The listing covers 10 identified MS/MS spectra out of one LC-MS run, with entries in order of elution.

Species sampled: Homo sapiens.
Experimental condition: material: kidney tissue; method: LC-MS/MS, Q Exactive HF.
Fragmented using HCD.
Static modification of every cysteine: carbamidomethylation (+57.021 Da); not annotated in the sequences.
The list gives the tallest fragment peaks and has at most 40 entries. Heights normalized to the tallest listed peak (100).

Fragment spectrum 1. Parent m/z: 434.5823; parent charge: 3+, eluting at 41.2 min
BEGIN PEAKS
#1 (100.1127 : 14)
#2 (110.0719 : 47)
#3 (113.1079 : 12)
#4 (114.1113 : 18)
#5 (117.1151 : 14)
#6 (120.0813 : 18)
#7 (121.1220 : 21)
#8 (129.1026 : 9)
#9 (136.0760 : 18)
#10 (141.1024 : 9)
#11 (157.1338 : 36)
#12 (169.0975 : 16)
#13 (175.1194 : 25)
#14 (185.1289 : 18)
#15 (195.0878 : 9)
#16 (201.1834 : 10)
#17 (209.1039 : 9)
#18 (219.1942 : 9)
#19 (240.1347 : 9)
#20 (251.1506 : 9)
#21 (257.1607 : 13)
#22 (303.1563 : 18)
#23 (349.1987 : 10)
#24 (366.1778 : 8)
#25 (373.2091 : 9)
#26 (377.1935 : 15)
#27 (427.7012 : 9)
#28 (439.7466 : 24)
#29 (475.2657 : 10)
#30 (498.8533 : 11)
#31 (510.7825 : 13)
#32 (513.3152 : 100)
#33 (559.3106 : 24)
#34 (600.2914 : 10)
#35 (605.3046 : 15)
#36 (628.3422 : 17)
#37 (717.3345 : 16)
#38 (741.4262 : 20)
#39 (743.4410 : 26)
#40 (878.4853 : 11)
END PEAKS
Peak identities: 175.12 [y1], 513.32 [y4], 257.16 [y4++], 628.34 [y5], 741.43 [y6], 878.49 [y7], 439.75 [y7++], 475.27 [y8++], 510.78 [y9++], 559.31 [y10++], 373.21 [y10+++], 185.13 [b2], 157.13 [a2], 141.10 [internal AP-CO], 169.10 [internal AP], 209.10 [internal AH], 240.13 [internal APA], 251.15 [internal HL], 366.18 [internal HLD], 377.19 [internal PAAH], 605.30 [internal PAAHLD], 110.07 [imm(H)]
Best hit: IAPAAHLDPQLR
Confidence: very high, 99%
Not ruled out: none
Monoisotopic mass: 1300.7252 Da
Bond coverage: 8 of 11
Protein: Pyruvate carboxylase, mitochondrial (PC, P11498)
Position in protein: 277-288
Neutral mass: 1300.725 Da

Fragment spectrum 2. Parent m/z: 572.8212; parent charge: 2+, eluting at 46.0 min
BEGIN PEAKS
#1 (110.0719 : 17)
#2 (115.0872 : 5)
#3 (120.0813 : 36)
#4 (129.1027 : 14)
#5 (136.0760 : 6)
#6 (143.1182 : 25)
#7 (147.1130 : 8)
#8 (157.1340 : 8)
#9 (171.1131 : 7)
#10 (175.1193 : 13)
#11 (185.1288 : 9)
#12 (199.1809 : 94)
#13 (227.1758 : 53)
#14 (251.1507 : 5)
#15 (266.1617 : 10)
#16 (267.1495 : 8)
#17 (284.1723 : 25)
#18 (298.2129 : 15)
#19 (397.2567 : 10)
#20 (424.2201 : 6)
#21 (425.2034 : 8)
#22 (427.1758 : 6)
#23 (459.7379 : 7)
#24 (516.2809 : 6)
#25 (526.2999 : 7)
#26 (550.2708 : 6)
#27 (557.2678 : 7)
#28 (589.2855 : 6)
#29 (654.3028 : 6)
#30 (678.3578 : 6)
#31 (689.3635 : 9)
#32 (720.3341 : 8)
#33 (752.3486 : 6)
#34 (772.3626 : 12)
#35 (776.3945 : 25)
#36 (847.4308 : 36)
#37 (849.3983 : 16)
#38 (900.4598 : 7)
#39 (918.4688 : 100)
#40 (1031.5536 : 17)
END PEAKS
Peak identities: 147.11 [y1], 284.17 [y2], 397.26 [y3], 526.30 [y4], 689.36 [y5], 776.39 [y6], 847.43 [y7], 424.22 [y7++], 918.47 [y8], 459.74 [y8++], 1031.55 [y9], 516.28 [y9++], 227.18 [b2], 298.21 [b3], 129.10 [y1-H2O], 266.16 [y2-H2O], 900.46 [y8-H2O], 199.18 [a2], 157.13 [internal LA-CO], 185.13 [internal LA], 251.15 [internal LH], 110.07 [imm(H)], 136.08 [imm(Y)]
Best hit: ILAASYELHK
Confidence: very high, 99%
Not ruled out: none
Monoisotopic mass: 1143.6288 Da
Bond coverage: 9 of 9
Protein: Spectrin beta chain, non-erythrocytic 1 (SPTBN1, Q01082)
Position in protein: 1800-1809
Neutral mass: 1143.628 Da

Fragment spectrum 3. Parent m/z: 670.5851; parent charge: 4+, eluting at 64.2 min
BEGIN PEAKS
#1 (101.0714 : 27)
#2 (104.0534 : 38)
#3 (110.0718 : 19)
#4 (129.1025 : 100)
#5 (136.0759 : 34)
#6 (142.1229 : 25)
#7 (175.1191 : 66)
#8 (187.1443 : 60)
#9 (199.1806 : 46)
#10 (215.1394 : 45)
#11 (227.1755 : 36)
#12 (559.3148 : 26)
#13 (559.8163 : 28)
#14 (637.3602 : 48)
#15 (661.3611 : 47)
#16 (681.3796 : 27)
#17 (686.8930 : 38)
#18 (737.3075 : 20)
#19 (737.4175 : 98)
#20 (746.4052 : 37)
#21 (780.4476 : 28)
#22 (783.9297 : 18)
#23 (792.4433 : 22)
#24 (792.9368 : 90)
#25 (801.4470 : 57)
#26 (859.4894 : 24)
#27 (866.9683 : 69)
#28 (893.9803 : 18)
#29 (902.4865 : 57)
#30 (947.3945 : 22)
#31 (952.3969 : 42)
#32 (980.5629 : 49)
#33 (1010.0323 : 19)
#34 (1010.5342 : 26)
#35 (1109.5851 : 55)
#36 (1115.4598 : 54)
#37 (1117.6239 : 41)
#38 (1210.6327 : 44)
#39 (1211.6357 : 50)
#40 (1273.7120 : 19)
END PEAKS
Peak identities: 175.12 [y1], 681.38 [y5], 780.45 [y6], 980.56 [y8], 1117.62 [y9], 559.31 [y9++], 1273.71 [y11], 637.36 [y11++], 686.89 [y12++], 737.42 [y13++], 801.45 [y14++], 866.97 [y15++], 902.49 [y16++], 1010.03 [y18++], 215.14 [b2], 947.39 [b9], 792.44 [y14-H2O++], 792.94 [y14-NH3++], 893.98 [y16-NH3++], 187.14 [a2], 101.07 [imm(Q)], 104.05 [imm(M)], 110.07 [imm(H)], 559.82 [y9++ 13C], 1010.53 [y18++ 13C]
Best hit: ITSDDESQAMQTVGVHSIVQQLHR
Confidence: very high, 99%
Not ruled out: none
Monoisotopic mass: 2678.3082 Da
Bond coverage: 13 of 23
Protein: Ribosomal protein S6 kinase alpha-3 (RPS6KA3, P51812)
Position in protein: 390-413
Neutral mass: 2678.311 Da

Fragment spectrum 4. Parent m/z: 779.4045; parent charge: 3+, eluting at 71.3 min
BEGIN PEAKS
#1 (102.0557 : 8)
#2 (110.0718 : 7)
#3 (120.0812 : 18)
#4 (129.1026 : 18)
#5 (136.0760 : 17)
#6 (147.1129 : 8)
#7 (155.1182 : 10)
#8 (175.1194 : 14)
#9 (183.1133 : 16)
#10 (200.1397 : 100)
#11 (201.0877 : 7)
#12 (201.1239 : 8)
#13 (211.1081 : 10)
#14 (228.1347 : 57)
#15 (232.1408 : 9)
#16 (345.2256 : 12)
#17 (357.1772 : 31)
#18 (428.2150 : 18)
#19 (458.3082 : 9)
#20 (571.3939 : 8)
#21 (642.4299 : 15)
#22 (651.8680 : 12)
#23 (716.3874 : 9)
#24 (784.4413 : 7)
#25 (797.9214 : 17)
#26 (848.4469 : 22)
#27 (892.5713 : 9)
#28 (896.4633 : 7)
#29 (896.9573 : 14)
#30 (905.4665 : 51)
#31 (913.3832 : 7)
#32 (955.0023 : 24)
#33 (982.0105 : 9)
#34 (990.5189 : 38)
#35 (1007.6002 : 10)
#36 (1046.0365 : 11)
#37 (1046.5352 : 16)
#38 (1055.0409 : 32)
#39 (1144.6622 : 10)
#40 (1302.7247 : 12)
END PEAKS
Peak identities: 175.12 [y1], 232.14 [y2], 345.23 [y3], 458.31 [y4], 571.39 [y5], 642.43 [y6], 892.57 [y8], 1007.60 [y9], 1144.66 [y10], 1302.72 [y12], 651.87 [y12++], 716.39 [y13++], 797.92 [y14++], 848.45 [y15++], 905.47 [y16++], 955.00 [y17++], 990.52 [y18++], 1055.04 [y19++], 228.13 [b2], 357.18 [b3], 428.22 [b4], 896.46 [y16-H2O++], 896.96 [y16-NH3++], 982.01 [y18-NH3++], 1046.04 [y19-H2O++], 1046.54 [y19-NH3++], 211.11 [b2-NH3], 200.14 [a2], 201.09 [internal EA], 102.06 [imm(E)], 110.07 [imm(H)], 136.08 [imm(Y)]
Best hit: NLEAVNTYEGTHDIHALILGR
Confidence: very high, 99%
Not ruled out: none
Monoisotopic mass: 2335.1921 Da
Bond coverage: 17 of 20
Protein: Glutaryl-CoA dehydrogenase, mitochondrial (GCDH, Q92947)
Position in protein: 406-426
Neutral mass: 2335.192 Da

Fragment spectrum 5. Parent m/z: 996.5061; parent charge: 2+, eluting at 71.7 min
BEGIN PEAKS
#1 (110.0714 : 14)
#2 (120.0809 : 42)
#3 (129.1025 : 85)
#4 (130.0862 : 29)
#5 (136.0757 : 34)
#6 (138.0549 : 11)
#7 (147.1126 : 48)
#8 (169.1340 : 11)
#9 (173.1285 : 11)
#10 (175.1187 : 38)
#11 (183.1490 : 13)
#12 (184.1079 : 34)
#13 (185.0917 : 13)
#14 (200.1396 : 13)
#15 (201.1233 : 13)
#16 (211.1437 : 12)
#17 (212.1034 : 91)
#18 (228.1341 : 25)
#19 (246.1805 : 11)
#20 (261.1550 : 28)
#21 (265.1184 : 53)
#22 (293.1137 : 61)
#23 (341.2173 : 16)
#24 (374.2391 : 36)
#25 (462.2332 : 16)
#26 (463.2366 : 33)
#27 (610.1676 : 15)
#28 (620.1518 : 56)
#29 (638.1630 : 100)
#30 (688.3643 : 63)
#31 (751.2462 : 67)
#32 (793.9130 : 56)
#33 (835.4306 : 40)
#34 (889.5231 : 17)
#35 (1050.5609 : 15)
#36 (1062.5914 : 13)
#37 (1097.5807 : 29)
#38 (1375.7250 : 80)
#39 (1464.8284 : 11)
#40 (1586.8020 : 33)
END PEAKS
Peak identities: 147.11 [y1], 261.16 [y2], 374.24 [y3], 1062.59 [y9], 1375.73 [y12], 688.36 [y12++], 1586.80 [y14], 793.91 [y14++], 293.11 [b2], 129.10 [y1-H2O], 130.09 [y1-NH3], 265.12 [a2], 341.22 [internal ILN], 462.23 [internal NYAI], 136.08 [imm(Y)]
Best hit: EYLPNPSEVQNYAILNK
Confidence: high, 90%
Not ruled out: none
Monoisotopic mass: 1991.0000 Da
Bond coverage: 7 of 16
Protein: Elongation factor G, mitochondrial (GFM1, Q96RP9)
Position in protein: 315-331
Neutral mass: 1990.998 Da

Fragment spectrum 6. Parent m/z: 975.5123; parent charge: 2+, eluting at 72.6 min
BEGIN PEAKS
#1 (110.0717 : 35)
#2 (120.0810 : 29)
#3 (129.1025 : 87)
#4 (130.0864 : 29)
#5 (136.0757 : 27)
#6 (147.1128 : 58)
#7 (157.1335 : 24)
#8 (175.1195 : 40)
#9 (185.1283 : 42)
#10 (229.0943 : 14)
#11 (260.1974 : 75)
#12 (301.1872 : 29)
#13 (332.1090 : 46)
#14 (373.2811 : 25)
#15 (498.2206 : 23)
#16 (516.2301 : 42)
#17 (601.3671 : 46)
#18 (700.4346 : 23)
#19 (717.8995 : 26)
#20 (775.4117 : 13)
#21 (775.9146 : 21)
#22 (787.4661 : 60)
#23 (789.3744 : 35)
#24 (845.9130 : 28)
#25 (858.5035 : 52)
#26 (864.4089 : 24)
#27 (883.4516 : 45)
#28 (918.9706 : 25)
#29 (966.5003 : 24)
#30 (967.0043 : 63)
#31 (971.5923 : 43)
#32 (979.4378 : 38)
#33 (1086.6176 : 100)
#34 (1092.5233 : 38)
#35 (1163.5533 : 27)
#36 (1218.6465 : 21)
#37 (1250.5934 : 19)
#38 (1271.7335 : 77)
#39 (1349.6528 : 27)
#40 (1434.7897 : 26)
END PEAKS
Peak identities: 147.11 [y1], 260.20 [y2], 373.28 [y3], 601.37 [y5], 700.43 [y6], 787.47 [y7], 858.50 [y8], 971.59 [y9], 1086.62 [y10], 1271.73 [y12], 1434.79 [y13], 717.90 [y13++], 775.41 [y14++], 883.45 [y16++], 918.97 [y17++], 185.13 [b2], 516.23 [b5], 864.41 [b8], 979.44 [b9], 1092.52 [b10], 1163.55 [b11], 1250.59 [b12], 1349.65 [b13], 789.37 [b15++], 845.91 [b16++], 129.10 [y1-H2O], 130.09 [y1-NH3], 498.22 [b5-H2O], 157.13 [a2], 966.50 [p-H2O++], 967.00 [p-NH3++], 229.09 [internal NN], 332.11 [internal SED], 136.08 [imm(Y)], 775.91 [y14++ 13C]
Best hit: LASEDYGKDLASVNNLLK
Confidence: very high, 99%
Not ruled out: none
Monoisotopic mass: 1949.0106 Da
Bond coverage: 14 of 17
Protein: Spectrin alpha chain, non-erythrocytic 1 (SPTAN1, Q13813)
Position in protein: 1681-1698
Neutral mass: 1949.010 Da

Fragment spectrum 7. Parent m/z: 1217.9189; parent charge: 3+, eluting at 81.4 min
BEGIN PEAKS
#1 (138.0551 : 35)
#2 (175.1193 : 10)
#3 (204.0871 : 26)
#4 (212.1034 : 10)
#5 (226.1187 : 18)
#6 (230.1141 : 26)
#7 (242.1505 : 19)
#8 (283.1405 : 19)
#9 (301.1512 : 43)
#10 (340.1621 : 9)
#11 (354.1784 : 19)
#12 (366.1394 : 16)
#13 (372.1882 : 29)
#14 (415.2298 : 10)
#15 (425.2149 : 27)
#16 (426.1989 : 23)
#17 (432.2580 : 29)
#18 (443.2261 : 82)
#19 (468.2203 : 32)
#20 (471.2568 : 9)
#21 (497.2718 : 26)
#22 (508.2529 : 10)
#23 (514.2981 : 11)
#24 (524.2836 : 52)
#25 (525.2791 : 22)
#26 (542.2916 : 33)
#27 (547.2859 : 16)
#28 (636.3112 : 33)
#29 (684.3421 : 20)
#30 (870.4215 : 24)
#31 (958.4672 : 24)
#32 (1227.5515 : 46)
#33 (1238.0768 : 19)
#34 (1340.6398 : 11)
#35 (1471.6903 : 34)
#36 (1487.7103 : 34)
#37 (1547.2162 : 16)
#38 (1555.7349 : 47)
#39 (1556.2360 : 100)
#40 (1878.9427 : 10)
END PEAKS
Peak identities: 175.12 [y1], 432.26 [y4], 547.29 [y5], 684.34 [y6], 870.42 [y7], 1227.55 [y10], 1340.64 [y11], 1487.71 [y12], 1238.08 [y20++], 1471.69 [y24++], 1555.73 [y26++], 372.19 [b4], 443.23 [b5], 542.29 [b6], 415.23 [y4-NH3], 1547.22 [y26-NH3++], 226.12 [b3-H2O], 354.18 [b4-H2O], 425.21 [b5-H2O], 426.20 [b5-NH3], 524.28 [b6-H2O], 514.30 [a6], 212.10 [internal PN], 230.11 [internal TQ], 242.15 [internal QI], 283.14 [internal APN], 301.15 [internal ATQ], 340.16 [internal PNQ], 468.22 [internal PNQQ], 508.25 [internal PAPNQ], 636.31 [internal PAPNQQ], 1556.24 [y26++ 13C]
Best hit: AATQAVPAPNQQPEVFCNQIFINNEWHDAVSR
Confidence: high, 90%
Not ruled out: none
Monoisotopic mass: 3650.7325 Da
Bond coverage: 13 of 31
Protein: Aldehyde dehydrogenase, mitochondrial (ALDH2, P05091)
Position in protein: 20-51
Neutral mass: 3650.735 Da

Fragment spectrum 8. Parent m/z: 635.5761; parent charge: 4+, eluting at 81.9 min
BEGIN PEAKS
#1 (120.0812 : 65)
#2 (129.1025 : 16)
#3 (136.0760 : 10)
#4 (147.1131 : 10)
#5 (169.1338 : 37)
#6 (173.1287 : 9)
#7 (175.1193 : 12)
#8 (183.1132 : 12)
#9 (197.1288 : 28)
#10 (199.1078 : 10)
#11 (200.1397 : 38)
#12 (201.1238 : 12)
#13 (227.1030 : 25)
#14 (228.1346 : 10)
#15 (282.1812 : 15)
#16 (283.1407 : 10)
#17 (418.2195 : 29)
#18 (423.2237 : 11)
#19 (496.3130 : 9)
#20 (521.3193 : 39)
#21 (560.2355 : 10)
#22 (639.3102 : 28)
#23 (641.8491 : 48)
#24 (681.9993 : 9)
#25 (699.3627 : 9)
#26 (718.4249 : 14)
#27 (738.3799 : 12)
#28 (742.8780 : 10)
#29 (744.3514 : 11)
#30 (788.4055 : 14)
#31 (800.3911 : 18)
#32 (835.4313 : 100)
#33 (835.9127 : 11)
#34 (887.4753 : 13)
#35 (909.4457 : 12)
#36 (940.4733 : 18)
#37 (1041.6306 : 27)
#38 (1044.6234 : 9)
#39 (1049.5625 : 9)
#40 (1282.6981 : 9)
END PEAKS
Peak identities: 147.11 [y1], 788.41 [y6], 887.48 [y7], 1282.70 [y11], 641.85 [y11++], 699.36 [y12++], 742.88 [y13++], 800.39 [y14++], 835.91 [y15++], 909.45 [y16++], 682.00 [y18+++], 201.12 [b2], 496.31 [b5], 129.10 [y1-H2O], 183.11 [b2-H2O], 282.18 [b3-H2O], 173.13 [a2], 283.14 [internal PAN], 423.22 [internal PVPE], 560.24 [internal PEFAD], 120.08 [imm(F)]
Best hit: ISVPVPEFADSDPANIVHDFNKK
Confidence: very high, 99%
Not ruled out: none
Monoisotopic mass: 2538.2755 Da
Bond coverage: 11 of 22
Protein: Integral membrane protein 2B (ITM2B, Q9Y287)
Position in protein: 130-152
Neutral mass: 2538.275 Da

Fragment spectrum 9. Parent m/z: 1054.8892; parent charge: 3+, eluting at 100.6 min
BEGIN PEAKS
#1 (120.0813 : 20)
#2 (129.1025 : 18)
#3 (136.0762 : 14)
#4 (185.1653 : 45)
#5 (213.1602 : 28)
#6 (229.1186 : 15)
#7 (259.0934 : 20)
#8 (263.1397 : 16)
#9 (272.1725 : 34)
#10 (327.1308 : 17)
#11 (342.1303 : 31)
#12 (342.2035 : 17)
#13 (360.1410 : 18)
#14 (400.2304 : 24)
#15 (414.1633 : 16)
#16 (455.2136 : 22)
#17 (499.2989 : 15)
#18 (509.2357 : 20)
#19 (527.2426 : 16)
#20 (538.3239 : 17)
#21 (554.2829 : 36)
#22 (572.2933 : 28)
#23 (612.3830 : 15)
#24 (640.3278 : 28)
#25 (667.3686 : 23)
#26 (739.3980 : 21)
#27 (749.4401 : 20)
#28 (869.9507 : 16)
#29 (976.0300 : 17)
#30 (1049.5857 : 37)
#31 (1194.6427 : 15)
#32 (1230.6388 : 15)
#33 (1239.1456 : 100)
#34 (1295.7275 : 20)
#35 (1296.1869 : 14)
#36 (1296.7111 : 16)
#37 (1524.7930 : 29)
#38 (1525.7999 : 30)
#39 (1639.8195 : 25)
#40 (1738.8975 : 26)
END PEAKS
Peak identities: 272.17 [y2], 400.23 [y3], 499.30 [y4], 612.38 [y5], 749.44 [y6], 1049.59 [y10], 1295.73 [y12], 1524.79 [y15], 1639.82 [y16], 1738.90 [y17], 869.95 [y17++], 976.03 [y19++], 1239.15 [y24++], 213.16 [b2], 342.20 [b3], 572.29 [b5], 1230.64 [y24-NH3++], 554.28 [b5-H2O], 667.37 [b6-H2O], 185.17 [a2], 229.12 [internal VE], 259.09 [internal EE], 327.13 [internal PDN], 342.13 [internal EET-H2O], 360.14 [internal EET], 414.16 [internal PDNS], 640.33 [internal PDNSIL], 120.08 [imm(F)], 1525.80 [y15 13C]
Best hit: LVEETLPDNSILVVDGGDFVGTAAHLVQPR as its M+1 isotope
Confidence: high, 90%
Not ruled out: none
Monoisotopic mass: 3160.6404 Da
Bond coverage: 15 of 29
Protein: 2-hydroxyacyl-CoA lyase 2 (ILVBL, A1L0T0)
Position in protein: 453-482
Neutral mass: 3161.646 Da (M+1 peak)

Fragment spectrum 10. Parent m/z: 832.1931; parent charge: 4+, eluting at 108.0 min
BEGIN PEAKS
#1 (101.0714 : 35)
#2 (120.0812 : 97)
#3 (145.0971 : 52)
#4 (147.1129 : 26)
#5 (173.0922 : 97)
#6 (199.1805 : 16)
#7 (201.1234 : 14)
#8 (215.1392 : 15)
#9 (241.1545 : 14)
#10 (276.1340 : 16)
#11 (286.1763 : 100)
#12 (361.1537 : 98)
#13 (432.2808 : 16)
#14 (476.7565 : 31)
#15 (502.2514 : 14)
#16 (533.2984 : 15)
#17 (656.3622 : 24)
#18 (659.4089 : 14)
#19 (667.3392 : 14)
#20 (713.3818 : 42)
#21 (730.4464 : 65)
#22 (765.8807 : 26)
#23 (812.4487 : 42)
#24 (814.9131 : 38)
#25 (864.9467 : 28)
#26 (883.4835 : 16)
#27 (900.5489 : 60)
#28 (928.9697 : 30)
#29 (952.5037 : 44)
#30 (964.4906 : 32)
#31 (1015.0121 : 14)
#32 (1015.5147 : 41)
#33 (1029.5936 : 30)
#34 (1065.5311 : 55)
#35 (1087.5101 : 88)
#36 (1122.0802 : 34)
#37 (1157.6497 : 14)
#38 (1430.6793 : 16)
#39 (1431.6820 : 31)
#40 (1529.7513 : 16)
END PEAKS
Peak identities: 361.15 [y4], 1087.51 [y10], 1430.68 [y13], 1529.75 [y14], 814.91 [y15++], 928.97 [y17++], 964.49 [y18++], 1015.01 [y19++], 1065.53 [y20++], 1122.08 [y21++], 173.09 [b2], 286.18 [b3], 656.36 [b7], 713.38 [b8], 812.45 [b9], 883.48 [b10], 952.50 [b11-H2O], 145.10 [a2], 201.12 [internal SL], 215.14 [internal LT]
Best hit: TALLDAAGVASLLTTAEVVVTEIPKEEKDPGMG
Confidence: very high, 99%
Not ruled out: none
Monoisotopic mass: 3324.7374 Da
Bond coverage: 16 of 32
Protein: 60 kDa heat shock protein, mitochondrial (HSPD1, P10809)
Position in protein: 527-559
Neutral mass: 3324.743 Da